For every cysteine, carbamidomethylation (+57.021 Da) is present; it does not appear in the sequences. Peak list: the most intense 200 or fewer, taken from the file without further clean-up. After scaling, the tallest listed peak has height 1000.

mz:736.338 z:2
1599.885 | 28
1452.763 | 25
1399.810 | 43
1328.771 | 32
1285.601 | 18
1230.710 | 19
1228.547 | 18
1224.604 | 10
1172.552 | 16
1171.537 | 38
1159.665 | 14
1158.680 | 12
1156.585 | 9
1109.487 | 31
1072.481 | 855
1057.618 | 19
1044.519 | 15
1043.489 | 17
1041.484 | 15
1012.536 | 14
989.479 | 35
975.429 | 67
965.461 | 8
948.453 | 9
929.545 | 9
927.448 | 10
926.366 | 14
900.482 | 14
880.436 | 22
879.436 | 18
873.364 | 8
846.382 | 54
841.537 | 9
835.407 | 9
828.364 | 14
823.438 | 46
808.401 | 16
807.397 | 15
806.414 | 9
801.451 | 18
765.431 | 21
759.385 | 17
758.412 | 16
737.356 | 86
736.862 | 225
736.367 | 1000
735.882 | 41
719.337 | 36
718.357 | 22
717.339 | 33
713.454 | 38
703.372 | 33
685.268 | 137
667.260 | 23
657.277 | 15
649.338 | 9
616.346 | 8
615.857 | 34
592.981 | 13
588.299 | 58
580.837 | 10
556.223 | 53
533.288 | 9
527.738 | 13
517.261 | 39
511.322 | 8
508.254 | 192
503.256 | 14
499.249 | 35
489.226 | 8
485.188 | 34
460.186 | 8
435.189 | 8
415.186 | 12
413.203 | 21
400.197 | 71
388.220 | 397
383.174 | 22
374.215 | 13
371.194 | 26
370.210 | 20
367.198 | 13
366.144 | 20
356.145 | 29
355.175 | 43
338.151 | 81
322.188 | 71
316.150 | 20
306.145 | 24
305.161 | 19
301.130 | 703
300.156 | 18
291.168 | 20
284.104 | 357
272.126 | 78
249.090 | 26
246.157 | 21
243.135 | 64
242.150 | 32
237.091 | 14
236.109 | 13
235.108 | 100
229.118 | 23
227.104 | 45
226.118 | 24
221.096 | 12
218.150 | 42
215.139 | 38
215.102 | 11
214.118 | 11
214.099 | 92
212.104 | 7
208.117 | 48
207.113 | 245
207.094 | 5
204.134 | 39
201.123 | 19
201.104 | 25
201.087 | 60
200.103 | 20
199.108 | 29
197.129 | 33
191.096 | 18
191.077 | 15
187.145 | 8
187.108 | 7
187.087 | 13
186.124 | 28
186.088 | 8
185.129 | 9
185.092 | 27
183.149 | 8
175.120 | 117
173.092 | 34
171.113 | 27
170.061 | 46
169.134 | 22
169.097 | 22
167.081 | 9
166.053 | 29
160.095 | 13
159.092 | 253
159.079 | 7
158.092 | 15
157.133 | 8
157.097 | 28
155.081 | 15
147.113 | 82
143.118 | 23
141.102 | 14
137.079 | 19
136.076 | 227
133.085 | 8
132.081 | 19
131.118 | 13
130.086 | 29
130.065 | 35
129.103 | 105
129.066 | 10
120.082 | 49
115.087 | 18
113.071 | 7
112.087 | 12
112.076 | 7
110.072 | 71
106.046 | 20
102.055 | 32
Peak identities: 147.113: y1; 204.134: y2; 291.168: y3; 388.220: y4; 517.261: y5; 588.299: y6; 717.339: y7; 846.382: y8; 975.429: y9; 1072.481: y10; 1171.537: y11; 1285.601: y12; 301.130: b2; 400.197: b3; 129.103: y1-H2O; 130.086: y1-NH3; 186.124: y2-H2O; 187.108: y2-NH3; 370.210: y4-H2O; 371.194: y4-NH3; 499.249: y5-H2O; 828.364: y8-H2O; 415.186: y8-NH3++; 527.738: y10-H2O++; 284.104: b2-NH3; 383.174: b3-NH3; 157.097: internal-PS-CO; 167.081: internal-PS-H2O; 169.134: internal-VP-CO; 173.092: internal-EA-CO; 185.092: internal-PS; 197.129: internal-VP; 199.108: internal-PE-CO; 201.087: internal-EA; 214.118: internal-NV; 227.104: internal-PE; 356.145: internal-PEE; 485.188: internal-PEEE; 556.223: internal-PEEEA; 685.268: internal-PEEEAE; 102.055: Imm-E; 159.092: Imm-W; 160.095: Imm-W isotope
Plausible peptides:
* WNVPEEEAEPSGK | 0.99
PTMs: none | Elemental formula: C64H94N16O24 | Backbone bonds with an ion: 12 of 12 | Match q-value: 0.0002 | Protein's organism: Streptomyces rimosus | Measured neutral mass: 1470.661 Da | Order taken from the database: none

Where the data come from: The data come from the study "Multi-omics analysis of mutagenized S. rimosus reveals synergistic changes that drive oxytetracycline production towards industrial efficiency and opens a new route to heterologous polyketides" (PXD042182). The sample was obtained from Streptomyces rimosus subsp. rimosus. Recorded for this sample: material: cells. Protease used: trypsin. For these measurements the instrument was Q Exactive HF. Charge deconvolution was applied to those fragments whose charge was readable.